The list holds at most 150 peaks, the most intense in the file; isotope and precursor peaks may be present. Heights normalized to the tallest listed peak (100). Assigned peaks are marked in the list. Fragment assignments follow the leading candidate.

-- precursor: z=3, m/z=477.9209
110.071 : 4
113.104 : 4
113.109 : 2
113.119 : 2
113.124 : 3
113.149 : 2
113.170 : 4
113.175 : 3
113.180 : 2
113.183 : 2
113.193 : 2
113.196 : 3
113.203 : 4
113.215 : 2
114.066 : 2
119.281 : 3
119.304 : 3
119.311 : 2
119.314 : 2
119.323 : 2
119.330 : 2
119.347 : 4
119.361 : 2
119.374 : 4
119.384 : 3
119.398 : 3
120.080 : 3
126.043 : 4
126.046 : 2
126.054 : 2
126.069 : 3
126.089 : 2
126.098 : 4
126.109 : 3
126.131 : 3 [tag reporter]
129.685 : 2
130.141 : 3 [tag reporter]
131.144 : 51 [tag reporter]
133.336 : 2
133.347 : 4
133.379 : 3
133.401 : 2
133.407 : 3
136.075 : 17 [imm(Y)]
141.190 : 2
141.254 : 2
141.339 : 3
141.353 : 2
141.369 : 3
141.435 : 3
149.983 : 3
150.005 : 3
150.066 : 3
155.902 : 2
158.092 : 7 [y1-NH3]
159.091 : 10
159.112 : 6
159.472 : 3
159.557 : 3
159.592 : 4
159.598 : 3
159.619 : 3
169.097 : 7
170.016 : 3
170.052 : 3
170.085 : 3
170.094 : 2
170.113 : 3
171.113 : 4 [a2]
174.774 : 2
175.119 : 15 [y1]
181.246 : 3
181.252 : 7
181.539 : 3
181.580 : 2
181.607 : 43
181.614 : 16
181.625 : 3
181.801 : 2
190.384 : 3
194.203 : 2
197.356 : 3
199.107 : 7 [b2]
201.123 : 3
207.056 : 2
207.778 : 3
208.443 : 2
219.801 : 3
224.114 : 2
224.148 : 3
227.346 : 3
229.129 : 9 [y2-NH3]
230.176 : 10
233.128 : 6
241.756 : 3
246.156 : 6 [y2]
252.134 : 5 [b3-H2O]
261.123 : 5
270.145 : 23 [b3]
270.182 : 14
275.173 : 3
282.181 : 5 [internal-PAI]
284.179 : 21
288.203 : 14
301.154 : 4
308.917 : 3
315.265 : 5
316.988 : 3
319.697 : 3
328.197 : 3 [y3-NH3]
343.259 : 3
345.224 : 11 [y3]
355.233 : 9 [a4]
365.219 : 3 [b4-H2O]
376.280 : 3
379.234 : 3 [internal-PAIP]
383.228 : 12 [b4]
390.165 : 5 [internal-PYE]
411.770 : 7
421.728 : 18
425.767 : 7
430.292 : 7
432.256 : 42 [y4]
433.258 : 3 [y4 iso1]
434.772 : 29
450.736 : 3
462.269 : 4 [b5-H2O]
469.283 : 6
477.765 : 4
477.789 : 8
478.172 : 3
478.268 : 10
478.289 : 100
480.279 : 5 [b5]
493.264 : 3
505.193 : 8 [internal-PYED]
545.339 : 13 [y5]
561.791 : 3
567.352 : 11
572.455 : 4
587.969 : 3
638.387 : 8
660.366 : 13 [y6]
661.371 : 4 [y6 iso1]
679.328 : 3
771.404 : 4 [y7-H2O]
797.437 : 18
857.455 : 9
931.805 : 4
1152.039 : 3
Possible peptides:
- TPAIPYEDLSVAR: firm
PTMs: none | Chemical formula: C64H102N16O21 | Calculated mass: 1430.7405 Da | Precursor mass error: +0.2 ppm | Precursor neutral mass: 1430.741 Da

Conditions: The sample comes from Escherichia coli. Sample details: strain: DH5-alpha; material: cell lysate digest; medium: LB broth. The digestion used trypsin. MS/MS on Orbitrap Fusion, fragmentation by HCD.